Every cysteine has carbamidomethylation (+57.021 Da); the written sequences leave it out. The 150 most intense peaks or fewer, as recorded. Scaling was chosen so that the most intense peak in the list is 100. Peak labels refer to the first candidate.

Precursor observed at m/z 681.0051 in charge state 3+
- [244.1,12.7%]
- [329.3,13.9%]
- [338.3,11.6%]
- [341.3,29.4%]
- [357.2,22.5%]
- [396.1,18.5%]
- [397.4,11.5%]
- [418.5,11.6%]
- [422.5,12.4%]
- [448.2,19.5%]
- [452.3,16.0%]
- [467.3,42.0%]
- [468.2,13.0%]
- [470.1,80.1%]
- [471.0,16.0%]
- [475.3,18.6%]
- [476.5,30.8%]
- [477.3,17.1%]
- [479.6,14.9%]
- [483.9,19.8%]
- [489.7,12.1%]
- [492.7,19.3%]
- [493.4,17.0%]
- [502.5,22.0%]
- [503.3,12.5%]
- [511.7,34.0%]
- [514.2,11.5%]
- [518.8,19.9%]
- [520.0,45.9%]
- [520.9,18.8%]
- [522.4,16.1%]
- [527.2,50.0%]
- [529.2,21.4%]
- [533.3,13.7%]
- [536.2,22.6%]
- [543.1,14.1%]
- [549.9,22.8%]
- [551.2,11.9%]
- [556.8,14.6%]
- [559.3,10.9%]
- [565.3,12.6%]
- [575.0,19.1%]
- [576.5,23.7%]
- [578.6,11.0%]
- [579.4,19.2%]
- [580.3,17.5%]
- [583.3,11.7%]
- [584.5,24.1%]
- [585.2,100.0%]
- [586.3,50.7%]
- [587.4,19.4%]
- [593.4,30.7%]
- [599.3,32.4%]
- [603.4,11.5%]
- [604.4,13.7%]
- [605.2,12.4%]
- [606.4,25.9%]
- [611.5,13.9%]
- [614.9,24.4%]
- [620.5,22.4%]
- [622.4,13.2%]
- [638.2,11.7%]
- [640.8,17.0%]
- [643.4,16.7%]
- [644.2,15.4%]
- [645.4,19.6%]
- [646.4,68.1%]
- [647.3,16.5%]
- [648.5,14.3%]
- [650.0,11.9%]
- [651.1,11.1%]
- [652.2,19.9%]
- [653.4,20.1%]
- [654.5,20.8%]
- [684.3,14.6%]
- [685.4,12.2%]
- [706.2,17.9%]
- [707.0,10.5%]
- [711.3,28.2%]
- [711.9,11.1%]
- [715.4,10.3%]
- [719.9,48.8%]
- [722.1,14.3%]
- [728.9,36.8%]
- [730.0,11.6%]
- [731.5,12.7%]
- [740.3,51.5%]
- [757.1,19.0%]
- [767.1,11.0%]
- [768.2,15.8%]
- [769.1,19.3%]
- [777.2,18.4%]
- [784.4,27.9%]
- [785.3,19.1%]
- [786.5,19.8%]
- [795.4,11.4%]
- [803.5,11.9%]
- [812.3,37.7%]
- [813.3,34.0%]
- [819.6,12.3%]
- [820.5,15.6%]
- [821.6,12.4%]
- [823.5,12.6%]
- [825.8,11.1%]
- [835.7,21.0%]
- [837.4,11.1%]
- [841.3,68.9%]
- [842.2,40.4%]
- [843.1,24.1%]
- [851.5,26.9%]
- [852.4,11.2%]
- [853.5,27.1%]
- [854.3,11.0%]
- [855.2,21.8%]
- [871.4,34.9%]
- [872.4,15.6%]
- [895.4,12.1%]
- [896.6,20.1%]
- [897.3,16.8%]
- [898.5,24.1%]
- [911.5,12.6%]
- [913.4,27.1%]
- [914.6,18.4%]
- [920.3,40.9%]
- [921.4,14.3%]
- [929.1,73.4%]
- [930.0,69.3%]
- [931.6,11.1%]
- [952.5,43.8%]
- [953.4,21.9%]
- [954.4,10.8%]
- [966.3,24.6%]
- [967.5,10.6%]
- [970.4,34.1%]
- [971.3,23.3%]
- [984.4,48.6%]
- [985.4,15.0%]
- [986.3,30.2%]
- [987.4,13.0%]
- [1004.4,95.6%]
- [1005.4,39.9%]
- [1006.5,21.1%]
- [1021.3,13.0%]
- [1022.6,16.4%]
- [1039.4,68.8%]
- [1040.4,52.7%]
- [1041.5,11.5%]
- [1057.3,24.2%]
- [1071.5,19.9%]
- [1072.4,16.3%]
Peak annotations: y(4) at 470.1; y(5) +D at 585.2; y(6) +V at 684.3; y(7) +Q at 812.3; y(8) +T at 913.4; y(9) +G at 970.4; y(10)(2+) +S at 529.2; b(8) at 871.4; b(9) +L at 984.4; b(9)(2+) at 492.7; b(10) +S at 1071.5; b(10)(2+) at 536.2; b(14)(2+) at 728.9; b(15)(2+) +D at 786.5; b(18)(2+) +EGV at 929.1; y(4) M+1 at 471.0; y(5) M+1 at 586.3; b(8) M+1 at 872.4; y(8) M+1 at 914.6; y(9) M+1 at 971.3; b(9) M+1 at 985.4; b(10) M+1 at 1072.4
Proposed peptides: {"NLHQSGFSLSGTQVDEGVR(+10.01)": "firm"}
PTMs: a heavy SILAC label on R19 | Chemical formula: C79[13C]6H135N23[15N]4O31 | Calculated monoisotopic mass: 2039.9900 Da | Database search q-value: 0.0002 | Taxon: Homo sapiens | Observed mass: 2039.993 Da

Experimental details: Organism: Homo sapiens. Experimental condition: strain: RPE-1; material: cell lysate; extract: GFP nanotrap immunoprecipitation; silac channels: GFP (light), GFP-SNX3 (medium), GFP-SNX12 (heavy). Enzyme used for proteolysis: trypsin. The fragmentation method was CID, and the measurements were made on LTQ Orbitrap Velos. Fragment tolerance: 0.5 m/z.